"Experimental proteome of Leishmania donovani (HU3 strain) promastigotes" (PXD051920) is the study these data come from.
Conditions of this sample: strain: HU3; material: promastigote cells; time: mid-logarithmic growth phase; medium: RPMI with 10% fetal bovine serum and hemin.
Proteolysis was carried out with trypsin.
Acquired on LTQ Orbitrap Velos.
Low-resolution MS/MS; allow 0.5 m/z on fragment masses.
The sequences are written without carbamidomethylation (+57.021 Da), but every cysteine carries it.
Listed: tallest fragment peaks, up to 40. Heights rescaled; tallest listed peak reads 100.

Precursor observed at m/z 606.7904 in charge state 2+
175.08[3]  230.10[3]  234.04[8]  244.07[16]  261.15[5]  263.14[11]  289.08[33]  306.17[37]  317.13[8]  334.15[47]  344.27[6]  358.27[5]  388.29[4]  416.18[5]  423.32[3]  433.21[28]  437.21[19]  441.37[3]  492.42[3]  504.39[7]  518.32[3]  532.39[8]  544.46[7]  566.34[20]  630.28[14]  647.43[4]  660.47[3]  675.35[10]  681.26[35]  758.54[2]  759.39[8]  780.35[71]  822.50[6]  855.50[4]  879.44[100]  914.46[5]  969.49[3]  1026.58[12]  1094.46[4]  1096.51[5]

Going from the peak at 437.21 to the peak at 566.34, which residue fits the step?
It works out to 129.13, which fits glutamate (E) (residue mass 129.04).

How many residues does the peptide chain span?
9 amino acid residues.

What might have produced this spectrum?
WFVVDEFDR 0.99

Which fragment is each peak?
175.08 -> y1 | 306.17 -> a2 | 317.13 -> b2-NH3 | 334.15 -> b2 | 416.18 -> b3-NH3 | 433.21 -> b3 | 437.21 -> y3 | 504.39 -> a4 | 532.39 -> b4 | 566.34 -> y4 | 630.28 -> b5-NH3 | 647.43 -> b5 | 681.26 -> y5 | 780.35 -> y6 | 879.44 -> y7 | 1026.58 -> y8

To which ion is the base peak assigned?
For m/z 879.44, the assignment is y7: the last 7 residues (VVDEFDR), charge 1+.

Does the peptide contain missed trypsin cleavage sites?
Zero.

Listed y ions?
y1, y3, y4, y5, y6, y7 and y8.

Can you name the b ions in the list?
b2, b3, b4 and b5.